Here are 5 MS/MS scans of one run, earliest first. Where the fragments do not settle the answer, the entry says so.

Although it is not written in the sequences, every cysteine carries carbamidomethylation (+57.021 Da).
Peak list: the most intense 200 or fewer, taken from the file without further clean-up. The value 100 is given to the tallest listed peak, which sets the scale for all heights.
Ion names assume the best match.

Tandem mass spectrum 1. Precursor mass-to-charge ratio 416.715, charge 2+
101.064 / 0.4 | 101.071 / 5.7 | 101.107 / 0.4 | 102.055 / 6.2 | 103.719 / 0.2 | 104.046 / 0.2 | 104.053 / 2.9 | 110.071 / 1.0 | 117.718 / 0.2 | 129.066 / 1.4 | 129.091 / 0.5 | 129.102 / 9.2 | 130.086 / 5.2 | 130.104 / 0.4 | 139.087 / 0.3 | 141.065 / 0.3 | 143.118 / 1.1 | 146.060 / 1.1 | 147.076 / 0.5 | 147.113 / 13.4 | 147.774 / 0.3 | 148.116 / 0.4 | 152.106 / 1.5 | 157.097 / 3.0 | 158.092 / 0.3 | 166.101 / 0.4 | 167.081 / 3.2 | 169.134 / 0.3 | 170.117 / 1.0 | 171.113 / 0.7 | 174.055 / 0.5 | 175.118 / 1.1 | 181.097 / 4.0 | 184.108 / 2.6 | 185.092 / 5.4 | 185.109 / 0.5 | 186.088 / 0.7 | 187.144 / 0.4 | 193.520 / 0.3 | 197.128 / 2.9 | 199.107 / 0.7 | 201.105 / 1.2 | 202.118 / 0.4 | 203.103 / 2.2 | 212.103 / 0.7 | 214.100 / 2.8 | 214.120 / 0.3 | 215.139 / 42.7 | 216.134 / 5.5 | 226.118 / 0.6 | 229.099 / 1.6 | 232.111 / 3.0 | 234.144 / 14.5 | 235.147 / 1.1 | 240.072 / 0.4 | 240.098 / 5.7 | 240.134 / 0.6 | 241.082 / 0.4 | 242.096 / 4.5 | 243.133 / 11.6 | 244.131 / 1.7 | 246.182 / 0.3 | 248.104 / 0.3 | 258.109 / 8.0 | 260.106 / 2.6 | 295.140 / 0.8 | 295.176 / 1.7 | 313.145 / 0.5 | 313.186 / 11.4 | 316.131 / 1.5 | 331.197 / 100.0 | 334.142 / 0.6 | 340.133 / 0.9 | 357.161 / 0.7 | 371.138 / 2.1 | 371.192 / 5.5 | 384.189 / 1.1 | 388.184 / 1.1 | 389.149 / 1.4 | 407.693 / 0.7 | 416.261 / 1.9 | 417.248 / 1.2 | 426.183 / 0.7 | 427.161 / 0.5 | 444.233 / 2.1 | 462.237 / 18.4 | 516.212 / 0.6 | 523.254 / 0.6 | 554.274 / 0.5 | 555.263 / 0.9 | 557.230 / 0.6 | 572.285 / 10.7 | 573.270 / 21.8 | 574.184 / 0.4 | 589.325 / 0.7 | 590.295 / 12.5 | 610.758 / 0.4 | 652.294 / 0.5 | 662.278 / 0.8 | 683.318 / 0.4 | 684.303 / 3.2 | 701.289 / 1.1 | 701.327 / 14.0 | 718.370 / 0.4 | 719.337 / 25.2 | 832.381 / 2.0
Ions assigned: 147.113 y1 +K, 234.144 y2 +S, 331.197 y3 +P, 462.237 y4 +M, 590.295 y5 +Q, 719.337 y6 +E, 243.133 b2 +LE, 371.192 b3 +Q, 129.102 y1-H2O, 130.086 y1-NH3, 216.134 y2-H2O, 313.186 y3-H2O, 572.285 y5-H2O, 573.270 y5-NH3, 701.327 y6-H2O, 215.139 a2, 157.097 internal PS-CO, 167.081 internal PS-H2O, 185.092 internal PS, 201.105 internal MP-CO, 229.099 internal MP, 232.111 internal QM-CO, 240.098 internal EQ-H2O, 258.109 internal EQ, 260.106 internal QM, 316.131 internal MPS, 357.161 internal QMP, 371.138 internal EQM-H2O, 389.149 internal EQM, 101.071 Q immonium, 101.107 K immonium, 102.055 E immonium, 104.053 M immonium, 130.104 y1-H2O iso1, 148.116 y1 iso1, 235.147 y2 iso1
Putative IDs: {"LEQMPSK": "99%"}
Modified residues: none
Molecular formula: C35H61N9O12S
Observed mass: 831.415 Da
Stretches of unproven order: none

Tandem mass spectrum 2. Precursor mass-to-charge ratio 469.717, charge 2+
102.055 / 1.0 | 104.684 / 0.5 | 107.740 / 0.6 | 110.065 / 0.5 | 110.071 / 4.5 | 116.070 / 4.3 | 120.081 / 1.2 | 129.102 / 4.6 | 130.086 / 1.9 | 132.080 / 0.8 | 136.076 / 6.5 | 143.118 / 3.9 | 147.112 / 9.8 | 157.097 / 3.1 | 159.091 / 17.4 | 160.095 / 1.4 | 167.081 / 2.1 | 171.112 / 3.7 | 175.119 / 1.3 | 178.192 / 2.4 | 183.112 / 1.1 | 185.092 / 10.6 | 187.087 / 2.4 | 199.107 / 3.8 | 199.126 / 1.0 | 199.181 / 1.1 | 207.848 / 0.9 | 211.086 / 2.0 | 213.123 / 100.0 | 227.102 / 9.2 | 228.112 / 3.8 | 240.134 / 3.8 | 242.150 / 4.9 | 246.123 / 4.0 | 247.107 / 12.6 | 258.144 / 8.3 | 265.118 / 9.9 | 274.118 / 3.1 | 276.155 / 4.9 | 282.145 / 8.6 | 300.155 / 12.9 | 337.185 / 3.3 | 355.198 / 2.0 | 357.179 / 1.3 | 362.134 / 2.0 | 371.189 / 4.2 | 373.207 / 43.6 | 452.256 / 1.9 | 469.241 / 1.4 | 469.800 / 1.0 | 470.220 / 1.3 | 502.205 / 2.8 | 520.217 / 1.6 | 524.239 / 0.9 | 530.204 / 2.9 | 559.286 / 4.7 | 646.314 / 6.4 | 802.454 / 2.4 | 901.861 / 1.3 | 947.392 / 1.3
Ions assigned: 147.112 y1 +K, 276.155 y2 +E, 373.207 y3 +P, 559.286 y4 +W, 646.314 y5 +S, 129.102 y1-H2O, 130.086 y1-NH3, 258.144 y2-H2O, 355.198 y3-H2O, 362.134 b3-H2O, 102.055 a1, 265.118 a2, 136.076 Y immonium, 159.091 W immonium, 160.095 W immonium iso1
Putative IDs: {"EYSWPEK": "95%"}
Modified residues: none
Molecular formula: C44H59N9O14
Observed mass: 937.419 Da
Stretches of unproven order: E1-Y2

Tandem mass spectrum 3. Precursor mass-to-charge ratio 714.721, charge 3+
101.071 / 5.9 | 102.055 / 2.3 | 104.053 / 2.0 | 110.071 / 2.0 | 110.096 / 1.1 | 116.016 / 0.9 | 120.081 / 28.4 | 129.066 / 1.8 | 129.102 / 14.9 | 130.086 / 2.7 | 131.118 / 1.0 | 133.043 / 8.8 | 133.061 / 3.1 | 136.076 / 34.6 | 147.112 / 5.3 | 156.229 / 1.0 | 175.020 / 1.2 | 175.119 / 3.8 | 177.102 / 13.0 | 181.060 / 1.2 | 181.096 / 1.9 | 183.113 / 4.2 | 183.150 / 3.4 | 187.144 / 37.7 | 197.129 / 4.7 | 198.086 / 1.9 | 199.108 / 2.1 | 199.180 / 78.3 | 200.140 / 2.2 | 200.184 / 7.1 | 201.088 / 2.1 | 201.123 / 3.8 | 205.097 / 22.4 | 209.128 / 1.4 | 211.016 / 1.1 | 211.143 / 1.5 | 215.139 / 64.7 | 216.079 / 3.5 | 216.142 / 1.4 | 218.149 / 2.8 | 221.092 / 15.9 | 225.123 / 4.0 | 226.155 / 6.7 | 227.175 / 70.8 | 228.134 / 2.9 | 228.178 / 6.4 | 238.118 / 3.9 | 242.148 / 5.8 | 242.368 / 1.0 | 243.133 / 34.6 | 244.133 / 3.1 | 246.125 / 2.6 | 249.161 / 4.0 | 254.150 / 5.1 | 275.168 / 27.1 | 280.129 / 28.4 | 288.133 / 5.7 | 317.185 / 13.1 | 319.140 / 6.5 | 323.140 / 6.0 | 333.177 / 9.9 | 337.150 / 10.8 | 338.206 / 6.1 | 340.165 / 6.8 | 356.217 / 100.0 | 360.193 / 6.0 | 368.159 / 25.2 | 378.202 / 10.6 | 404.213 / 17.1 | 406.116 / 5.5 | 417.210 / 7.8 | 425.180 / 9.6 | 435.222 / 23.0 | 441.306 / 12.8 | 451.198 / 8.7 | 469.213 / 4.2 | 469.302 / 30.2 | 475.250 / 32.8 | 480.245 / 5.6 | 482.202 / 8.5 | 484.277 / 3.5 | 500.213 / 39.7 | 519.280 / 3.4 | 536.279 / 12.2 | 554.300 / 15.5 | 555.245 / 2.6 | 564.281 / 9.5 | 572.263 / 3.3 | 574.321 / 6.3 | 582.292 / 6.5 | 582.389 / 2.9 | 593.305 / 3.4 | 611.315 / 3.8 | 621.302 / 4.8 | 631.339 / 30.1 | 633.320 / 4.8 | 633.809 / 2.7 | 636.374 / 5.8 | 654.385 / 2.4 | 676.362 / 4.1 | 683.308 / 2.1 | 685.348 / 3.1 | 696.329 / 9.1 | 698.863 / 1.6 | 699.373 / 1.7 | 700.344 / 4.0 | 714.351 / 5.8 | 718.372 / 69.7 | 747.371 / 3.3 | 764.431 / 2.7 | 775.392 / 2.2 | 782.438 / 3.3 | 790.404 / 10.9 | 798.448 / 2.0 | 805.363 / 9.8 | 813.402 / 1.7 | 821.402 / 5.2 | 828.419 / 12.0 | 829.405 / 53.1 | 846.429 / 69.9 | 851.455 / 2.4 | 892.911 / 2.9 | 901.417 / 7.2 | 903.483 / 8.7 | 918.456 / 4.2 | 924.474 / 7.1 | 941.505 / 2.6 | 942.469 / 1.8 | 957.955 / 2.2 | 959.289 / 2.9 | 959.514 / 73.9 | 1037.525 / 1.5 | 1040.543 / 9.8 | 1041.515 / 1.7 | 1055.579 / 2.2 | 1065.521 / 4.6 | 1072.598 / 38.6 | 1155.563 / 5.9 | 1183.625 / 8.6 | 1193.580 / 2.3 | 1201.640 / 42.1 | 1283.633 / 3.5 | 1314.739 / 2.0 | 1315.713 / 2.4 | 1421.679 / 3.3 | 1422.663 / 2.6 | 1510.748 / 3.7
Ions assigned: -
Putative IDs: no peptide assigned
Observed mass: 2141.141 Da

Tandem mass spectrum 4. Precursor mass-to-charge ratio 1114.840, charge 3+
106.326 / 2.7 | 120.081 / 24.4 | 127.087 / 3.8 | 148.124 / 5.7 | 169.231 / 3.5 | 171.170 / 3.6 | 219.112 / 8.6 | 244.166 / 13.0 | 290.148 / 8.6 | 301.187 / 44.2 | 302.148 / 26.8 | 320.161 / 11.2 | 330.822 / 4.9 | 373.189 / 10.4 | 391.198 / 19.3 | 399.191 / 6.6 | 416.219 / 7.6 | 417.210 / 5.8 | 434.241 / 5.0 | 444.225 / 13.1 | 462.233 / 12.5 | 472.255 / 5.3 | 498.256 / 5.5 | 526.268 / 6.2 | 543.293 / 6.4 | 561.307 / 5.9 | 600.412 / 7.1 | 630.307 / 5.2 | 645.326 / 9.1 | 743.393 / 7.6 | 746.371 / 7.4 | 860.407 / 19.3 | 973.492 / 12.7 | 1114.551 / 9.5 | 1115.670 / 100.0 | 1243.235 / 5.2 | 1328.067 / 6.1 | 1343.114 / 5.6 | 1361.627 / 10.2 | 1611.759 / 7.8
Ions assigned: -
Putative IDs: not identified
Observed mass: 3341.498 Da

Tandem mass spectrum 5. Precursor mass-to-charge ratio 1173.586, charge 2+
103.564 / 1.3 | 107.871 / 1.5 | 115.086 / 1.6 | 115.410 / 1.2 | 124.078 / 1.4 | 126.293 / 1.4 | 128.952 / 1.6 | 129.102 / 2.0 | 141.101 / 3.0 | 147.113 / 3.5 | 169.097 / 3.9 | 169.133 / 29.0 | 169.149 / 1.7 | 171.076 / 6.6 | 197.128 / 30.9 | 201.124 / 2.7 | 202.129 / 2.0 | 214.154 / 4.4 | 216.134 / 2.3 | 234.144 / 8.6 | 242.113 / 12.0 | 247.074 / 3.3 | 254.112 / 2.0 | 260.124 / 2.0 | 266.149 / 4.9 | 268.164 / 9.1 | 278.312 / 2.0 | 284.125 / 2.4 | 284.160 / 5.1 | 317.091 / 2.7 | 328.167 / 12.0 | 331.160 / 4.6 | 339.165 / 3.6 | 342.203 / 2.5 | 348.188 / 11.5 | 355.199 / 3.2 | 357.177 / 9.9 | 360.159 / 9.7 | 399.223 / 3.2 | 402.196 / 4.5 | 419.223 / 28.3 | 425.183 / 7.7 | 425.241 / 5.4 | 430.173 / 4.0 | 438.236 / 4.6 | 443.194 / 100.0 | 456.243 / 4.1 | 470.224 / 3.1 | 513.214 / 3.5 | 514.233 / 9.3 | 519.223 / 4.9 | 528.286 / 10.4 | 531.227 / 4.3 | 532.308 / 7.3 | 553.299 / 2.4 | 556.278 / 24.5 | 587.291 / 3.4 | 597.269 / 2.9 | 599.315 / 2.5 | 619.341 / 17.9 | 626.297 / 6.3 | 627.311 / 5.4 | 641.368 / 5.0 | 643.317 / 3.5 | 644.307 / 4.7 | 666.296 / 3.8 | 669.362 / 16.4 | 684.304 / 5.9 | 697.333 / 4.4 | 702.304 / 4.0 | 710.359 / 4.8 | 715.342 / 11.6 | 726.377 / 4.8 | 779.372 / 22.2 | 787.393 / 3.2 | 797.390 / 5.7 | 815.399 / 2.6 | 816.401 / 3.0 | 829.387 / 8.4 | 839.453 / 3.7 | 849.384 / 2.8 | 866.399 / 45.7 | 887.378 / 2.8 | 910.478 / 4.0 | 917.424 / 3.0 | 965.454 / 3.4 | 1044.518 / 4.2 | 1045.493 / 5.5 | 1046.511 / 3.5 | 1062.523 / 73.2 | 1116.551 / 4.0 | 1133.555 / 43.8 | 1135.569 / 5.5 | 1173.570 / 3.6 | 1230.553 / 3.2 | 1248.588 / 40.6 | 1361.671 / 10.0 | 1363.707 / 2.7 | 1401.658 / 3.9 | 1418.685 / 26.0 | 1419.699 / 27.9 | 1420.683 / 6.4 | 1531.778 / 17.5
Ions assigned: 147.113 y1 +K, 234.144 y2 +S, 348.188 y3 +N, 419.223 y4 +A, 532.308 y5 +I, 619.341 y6 +S, 779.372 y7 +C, 1062.523 y10 +P(ox)VA, 1133.555 y11 +A, 1248.588 y12 +D, 1361.671 y13 +L, 1418.685 y14 +G, 1531.778 y15 +L, 260.124 b3 +STA, 357.177 b4 +P, 456.243 b5 +V, 587.291 b6 +M, 815.399 b8 +DL, 129.102 y1-H2O, 216.134 y2-H2O, 331.160 y3-NH3, 402.196 y4-NH3, 1044.518 y10-H2O, 1045.493 y10-NH3, 1401.658 y14-NH3, 171.076 b2-H2O, 242.113 b3-H2O, 339.165 b4-H2O, 438.236 b5-H2O, 684.304 b7-H2O, 797.390 b8-H2O, 910.478 b9-H2O, 141.101 internal AP-CO, 169.097 internal AP, 169.133 internal PV-CO, 197.128 internal PV, 201.124 internal SI, 247.074 internal MD, 268.164 internal APV, 284.160 internal AP(ox)V, 328.167 internal PVM, 342.203 internal DLL, 355.199 internal AP(ox)VA, 360.159 internal MDL, 399.223 internal DLLG, 443.194 internal PVMD, 556.278 internal PVMDL, 644.307 internal P(ox)VACSI, 669.362 internal PVMDLL, 1419.699 y14 iso1
Putative IDs: {"STAPVMDLLGLDAP(ox)VACSIANSK": "99%"}
Modified residues: oxidation on P14
Molecular formula: C99H168N26O35S2
Observed mass: 2345.157 Da
Stretches of unproven order: S1-A3, D7-L8, P14-A16

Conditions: Digestion protease: trypsin. Instrument for these spectra: Orbitrap Fusion Lumos.